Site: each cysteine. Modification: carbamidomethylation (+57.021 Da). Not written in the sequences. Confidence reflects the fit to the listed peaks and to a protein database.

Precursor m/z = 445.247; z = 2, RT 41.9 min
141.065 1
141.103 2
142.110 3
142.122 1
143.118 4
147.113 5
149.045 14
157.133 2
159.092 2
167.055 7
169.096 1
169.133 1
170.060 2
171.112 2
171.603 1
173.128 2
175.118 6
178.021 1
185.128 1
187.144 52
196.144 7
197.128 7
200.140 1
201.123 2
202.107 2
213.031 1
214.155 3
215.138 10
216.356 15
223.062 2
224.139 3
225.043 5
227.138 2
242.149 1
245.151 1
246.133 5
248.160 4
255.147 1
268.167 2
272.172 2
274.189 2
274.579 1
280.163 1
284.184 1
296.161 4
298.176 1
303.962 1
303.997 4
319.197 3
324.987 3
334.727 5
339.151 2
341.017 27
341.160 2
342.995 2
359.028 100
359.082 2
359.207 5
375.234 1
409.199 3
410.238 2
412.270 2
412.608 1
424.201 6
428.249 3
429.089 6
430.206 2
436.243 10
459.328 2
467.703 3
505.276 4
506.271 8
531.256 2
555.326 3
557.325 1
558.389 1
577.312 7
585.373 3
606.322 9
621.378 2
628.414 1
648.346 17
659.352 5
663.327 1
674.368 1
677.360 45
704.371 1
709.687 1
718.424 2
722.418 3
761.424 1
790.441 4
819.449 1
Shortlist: {"QLAAFSPR": "90%"}
Mods: none
Explained intensity: 13%
Cleavages seen: 7 of 7
Observed mass: 888.479 Da
Fragment ions: 175.118 -> y1, 272.172 -> y2, 359.207 -> y3, 506.271 -> y4, 577.312 -> y5, 648.346 -> y6, 761.424 -> y7, 242.149 -> b2, 255.147 -> y2-NH3, 224.139 -> b2-H2O, 296.161 -> b3-NH3, 214.155 -> a2, 436.243 -> precursor-H2O²⁺

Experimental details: Organism(s): Bos taurus. Experimental condition: material: hypothalamic arcuate nucleus. Digest: trypsin. MS/MS on Q Exactive HF, fragmentation by HCD.